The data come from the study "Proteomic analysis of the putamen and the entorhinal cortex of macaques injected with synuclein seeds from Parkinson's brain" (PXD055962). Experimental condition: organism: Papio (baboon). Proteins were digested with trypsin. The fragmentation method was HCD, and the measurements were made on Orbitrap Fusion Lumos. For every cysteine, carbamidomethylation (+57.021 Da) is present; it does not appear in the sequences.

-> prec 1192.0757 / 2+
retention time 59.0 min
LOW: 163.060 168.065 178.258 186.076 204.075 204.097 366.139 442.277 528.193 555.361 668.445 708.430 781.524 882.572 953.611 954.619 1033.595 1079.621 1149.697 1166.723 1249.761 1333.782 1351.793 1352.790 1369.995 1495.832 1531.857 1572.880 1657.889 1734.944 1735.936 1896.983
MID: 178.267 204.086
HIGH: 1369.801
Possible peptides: {"VN[+1216.4229]ATLLLGPLR": "fairly high"}
Elemental formula: C99H171N17O49 | Calculated monoisotopic mass: 2382.1412 Da | Mass error: -1.8 ppm
Assignments:
| m/z | ion |
|---|---|
| 1369.801 | Y1 |
| 204.086 | HexNAc oxonium |
| 186.076 | HexNAc-H2O oxonium |
| 168.065 | HexNAc-2H2O oxonium |
| 1166.723 | Y0 |
| 1572.880 | Y2 |
| 442.277 | y4 |
| 366.139 | HexHexNAc oxonium |
| 668.445 | y6 |
| 555.361 | y5 |
| 1896.983 | Y4 |
| 1735.936 | Y3 13C |
| 882.572 | y8 |
| 528.193 | Hex2HexNAc oxonium |
| 954.619 | y9 13C |
| 953.611 | y9 |
| 1734.944 | Y3 |
| 708.430 | b7-NH3 |
| 781.524 | y7 |